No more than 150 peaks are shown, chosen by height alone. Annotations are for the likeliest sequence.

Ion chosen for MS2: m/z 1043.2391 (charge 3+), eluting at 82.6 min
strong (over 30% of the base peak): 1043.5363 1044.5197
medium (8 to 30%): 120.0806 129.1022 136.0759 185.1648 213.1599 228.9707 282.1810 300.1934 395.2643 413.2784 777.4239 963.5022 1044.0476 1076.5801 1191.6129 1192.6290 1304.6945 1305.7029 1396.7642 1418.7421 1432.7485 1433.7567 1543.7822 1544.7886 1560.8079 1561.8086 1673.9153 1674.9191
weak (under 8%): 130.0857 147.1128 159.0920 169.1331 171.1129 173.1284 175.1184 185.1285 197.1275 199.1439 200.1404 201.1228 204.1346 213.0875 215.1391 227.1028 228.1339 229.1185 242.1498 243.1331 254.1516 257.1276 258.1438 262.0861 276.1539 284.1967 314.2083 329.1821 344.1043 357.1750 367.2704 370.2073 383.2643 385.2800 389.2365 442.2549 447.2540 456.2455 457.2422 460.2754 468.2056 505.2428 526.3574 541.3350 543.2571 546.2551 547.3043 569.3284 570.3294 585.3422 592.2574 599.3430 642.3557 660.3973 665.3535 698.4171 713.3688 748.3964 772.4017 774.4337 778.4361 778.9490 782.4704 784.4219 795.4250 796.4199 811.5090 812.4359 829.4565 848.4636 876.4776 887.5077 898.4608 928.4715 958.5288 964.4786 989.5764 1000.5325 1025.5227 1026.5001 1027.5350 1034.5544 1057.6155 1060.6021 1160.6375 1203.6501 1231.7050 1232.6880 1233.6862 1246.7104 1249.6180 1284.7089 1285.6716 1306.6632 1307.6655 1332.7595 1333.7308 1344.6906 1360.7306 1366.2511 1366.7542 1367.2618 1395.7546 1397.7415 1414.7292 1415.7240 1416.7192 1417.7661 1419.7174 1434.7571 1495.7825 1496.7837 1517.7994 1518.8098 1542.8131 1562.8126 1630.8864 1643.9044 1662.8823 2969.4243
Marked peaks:
y1-H2O+ 129.1022
y2-NH3+ 201.1228
y1+ 147.1128
y4+ 447.2540
b6+ 585.3422
y13+ 1360.7306
b2+ 199.1439
y7+ 774.4337
y2-H2O+ 200.1404
y3-NH3+ 329.1821
b8+ 811.5090
b4+ 383.2643
y1-NH3+ 130.0857
Top candidate: VVIAMALLLNPSMIVSDEATTALDVITQAK (strong, 90%)
Mods: none
Calculated monoisotopic mass: 3126.6920 Da
Intensity explained: 6%
Cleavages seen: 8 of 29
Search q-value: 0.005
Order not shown by the fragments: I3-A4, M5-A6, L9-D17, E18-L23, D24-I26, T27-A29

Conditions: Sample details: organism: Metallosphaera javensis; material: whole cells; treatment: none (host monoculture). Cleaved with trypsin. Acquired on Orbitrap Exploris 480 with HCD.